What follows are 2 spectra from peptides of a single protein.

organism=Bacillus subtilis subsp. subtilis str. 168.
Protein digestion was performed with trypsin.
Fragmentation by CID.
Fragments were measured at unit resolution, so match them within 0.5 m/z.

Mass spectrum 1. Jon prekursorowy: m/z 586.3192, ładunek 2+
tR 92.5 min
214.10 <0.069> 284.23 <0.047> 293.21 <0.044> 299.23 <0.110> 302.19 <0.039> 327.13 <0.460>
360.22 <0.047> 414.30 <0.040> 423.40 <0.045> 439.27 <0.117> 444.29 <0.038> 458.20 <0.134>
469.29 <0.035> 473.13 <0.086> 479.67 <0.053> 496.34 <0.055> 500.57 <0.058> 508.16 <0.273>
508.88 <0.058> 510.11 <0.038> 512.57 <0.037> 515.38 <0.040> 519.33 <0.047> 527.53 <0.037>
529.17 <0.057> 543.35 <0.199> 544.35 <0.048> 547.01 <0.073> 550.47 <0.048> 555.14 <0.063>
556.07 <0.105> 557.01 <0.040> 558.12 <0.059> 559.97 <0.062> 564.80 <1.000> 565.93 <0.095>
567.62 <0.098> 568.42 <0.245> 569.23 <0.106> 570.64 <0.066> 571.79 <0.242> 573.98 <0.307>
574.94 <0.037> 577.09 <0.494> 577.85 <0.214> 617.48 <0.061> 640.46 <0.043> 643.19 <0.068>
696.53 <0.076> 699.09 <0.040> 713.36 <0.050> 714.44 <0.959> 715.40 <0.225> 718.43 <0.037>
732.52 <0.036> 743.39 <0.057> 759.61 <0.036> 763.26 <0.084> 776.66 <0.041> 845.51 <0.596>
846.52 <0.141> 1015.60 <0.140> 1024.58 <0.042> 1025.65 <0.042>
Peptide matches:
  [Carbamyl]-IGIMPGYIHK 0.85
Peak labels:
y6: 714.44
y7: 845.51
p-H2O++: 577.09
b3: 327.13
y6 isotope: 715.40
y4-NH3: 543.35
y7 isotope: 846.52
y9: 1015.60
b4: 458.20
a3: 299.23
b2: 214.10
y5: 617.48
y4-NH3 isotope: 544.35
y2: 284.23
y7++: 423.40
b9: 1025.65

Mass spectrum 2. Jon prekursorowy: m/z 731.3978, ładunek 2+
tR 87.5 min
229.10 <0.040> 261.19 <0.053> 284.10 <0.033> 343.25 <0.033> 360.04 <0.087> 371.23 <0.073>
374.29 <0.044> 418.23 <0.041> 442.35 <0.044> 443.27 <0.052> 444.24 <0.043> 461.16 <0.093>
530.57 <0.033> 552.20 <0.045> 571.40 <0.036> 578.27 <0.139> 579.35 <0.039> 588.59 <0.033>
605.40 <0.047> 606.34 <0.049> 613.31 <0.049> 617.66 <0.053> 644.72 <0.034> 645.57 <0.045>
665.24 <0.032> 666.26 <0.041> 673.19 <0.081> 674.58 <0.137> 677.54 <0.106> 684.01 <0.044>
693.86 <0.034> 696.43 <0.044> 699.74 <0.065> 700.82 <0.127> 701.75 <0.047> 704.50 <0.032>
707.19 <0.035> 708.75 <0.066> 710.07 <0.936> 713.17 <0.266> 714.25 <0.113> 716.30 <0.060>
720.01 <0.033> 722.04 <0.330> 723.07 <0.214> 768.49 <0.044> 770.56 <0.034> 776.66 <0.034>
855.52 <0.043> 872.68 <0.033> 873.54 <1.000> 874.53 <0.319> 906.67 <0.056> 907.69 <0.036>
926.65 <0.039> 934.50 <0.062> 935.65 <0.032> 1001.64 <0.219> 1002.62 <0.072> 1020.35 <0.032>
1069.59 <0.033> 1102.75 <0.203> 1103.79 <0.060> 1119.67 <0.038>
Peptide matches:
  [Carbamyl]-ANMTKPVVGFIGGK 0.85
Peak labels:
y9: 873.54
p-H2O++: 722.04
y9 isotope: 874.53
y10: 1001.64
y11: 1102.75
y6: 578.27
y13++: 674.58
y7: 677.54
b4: 461.16
b3: 360.04
y10 isotope: 1002.62
y11 isotope: 1103.79
y3: 261.19
b4-H2O: 443.27
y4: 374.29
b7-NH3: 768.49
b2: 229.10
y6 isotope: 579.35
b5-H2O: 571.40
b3-NH3: 343.25

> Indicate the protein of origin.
Succinate--CoA ligase [ADP-forming] subunit alpha (sucD, P80865).

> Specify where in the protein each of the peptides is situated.
IGIMPGYIHK (135-144), ANMTKPVVGFIGGK (224-237).

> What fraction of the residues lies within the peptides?
Out of 300 residues, 24; that is 8%.